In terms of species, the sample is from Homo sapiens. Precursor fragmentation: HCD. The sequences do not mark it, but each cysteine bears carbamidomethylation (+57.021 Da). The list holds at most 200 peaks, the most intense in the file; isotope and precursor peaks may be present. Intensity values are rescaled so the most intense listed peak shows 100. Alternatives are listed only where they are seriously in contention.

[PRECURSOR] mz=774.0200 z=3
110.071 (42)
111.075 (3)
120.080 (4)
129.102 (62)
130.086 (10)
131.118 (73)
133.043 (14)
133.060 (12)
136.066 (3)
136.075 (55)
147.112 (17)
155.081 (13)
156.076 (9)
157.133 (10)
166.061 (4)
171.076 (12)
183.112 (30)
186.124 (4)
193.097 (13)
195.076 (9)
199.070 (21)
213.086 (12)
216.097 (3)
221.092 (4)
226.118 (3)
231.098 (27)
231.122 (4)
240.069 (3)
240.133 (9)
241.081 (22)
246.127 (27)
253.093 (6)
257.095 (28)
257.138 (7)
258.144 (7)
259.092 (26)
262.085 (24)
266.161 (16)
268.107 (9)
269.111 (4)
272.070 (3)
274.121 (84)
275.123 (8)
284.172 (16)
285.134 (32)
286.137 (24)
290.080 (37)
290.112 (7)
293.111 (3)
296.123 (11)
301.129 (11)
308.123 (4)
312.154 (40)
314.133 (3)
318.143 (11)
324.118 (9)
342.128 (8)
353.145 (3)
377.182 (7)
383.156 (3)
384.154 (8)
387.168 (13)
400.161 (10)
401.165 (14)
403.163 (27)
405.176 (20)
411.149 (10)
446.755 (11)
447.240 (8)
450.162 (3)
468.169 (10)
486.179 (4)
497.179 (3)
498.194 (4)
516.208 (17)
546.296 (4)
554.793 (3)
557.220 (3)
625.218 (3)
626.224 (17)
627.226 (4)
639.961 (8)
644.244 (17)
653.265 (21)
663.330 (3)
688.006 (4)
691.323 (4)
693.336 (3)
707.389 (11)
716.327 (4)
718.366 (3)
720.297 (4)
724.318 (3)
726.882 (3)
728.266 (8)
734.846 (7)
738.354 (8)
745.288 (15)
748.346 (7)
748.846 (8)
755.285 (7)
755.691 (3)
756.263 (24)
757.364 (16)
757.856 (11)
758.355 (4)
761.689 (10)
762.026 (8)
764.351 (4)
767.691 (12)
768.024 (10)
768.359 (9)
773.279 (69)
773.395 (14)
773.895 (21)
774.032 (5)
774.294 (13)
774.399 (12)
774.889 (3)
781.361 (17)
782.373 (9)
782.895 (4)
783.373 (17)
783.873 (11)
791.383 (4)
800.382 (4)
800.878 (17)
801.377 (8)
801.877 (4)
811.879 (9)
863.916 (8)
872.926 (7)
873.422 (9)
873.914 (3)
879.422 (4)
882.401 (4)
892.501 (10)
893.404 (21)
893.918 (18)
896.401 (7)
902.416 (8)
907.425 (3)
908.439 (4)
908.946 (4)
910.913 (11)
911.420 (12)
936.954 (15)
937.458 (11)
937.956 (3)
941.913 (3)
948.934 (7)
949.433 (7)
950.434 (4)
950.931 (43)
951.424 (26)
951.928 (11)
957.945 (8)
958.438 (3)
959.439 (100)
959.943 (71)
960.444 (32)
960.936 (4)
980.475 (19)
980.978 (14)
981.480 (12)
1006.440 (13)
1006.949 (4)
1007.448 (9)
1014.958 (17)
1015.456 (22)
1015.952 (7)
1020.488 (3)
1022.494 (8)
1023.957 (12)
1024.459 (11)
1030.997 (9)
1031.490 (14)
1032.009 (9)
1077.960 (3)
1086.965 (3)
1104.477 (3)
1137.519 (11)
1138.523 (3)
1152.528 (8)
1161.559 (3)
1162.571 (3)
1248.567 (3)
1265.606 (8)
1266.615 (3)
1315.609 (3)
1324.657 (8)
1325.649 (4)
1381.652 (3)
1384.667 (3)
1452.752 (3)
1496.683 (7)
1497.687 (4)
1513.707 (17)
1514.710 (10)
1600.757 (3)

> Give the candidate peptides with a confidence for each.
ICEPGYSPTYKQDKHYGYN
Match probability: 99%

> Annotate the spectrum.
110.071 (imm. H); 111.075 (imm. H iso1); 133.043 (imm. C(cam)); 133.060 (y1); 136.075 (imm. Y); 246.127 (a2); 274.121 (b2); 275.123 (b2 iso1); 286.137 (internal SPT); 290.112 (internal GYS-H2O); 296.123 (y2); 308.123 (internal GYS); 318.143 (internal PGY); 353.145 (y3); 384.154 (internal YGY); 403.163 (b3); 405.176 (internal PGYS); 498.194 (y4-H2O); 516.208 (y4); 639.961 (y16+++); 653.265 (y5); 720.297 (b6); 748.346 (y12-H2O++); 748.846 (y12-NH3++); 757.364 (y12++); 781.361 (y6); 800.878 (y13++); 801.377 (y13++ iso1); 801.877 (y13++ iso2); 882.401 (y14++); 893.918 (b15-H2O++); 910.913 (y15++); 911.420 (y15++ iso1); 950.931 (y16-NH3++); 951.424 (y16-NH3++ iso1); 951.928 (y16-NH3++ iso2); 959.439 (y16++); 959.943 (y16++ iso1); 960.444 (y16++ iso2); 1006.440 (y8-H2O); 1007.448 (y8-H2O iso1); 1014.958 (y17-H2O++); 1015.456 (y17-H2O++ iso1); 1015.952 (y17-H2O++ iso2); 1023.957 (y17++); 1024.459 (y17++ iso1); 1152.528 (y9); 1315.609 (y10); 1496.683 (y12-NH3); 1497.687 (y12-NH3 iso1); 1513.707 (y12); 1514.710 (y12 iso1)